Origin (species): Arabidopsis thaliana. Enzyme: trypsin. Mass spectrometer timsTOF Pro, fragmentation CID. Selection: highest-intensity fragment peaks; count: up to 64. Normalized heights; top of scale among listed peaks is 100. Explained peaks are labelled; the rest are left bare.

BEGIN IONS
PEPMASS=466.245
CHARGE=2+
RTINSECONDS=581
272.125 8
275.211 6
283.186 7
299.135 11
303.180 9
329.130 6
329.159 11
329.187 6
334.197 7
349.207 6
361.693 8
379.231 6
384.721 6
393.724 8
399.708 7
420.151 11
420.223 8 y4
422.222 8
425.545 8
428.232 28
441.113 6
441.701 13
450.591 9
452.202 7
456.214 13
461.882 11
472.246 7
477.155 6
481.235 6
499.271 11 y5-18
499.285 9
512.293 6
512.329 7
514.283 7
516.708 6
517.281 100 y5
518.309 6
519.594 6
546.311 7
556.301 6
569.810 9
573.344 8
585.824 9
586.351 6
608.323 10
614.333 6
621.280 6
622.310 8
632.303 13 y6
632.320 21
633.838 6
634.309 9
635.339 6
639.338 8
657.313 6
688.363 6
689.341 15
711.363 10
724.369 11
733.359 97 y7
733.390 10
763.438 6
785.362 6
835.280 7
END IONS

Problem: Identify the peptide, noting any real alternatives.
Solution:
#1 VVTDPSTGR	98%

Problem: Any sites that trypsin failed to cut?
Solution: It has none.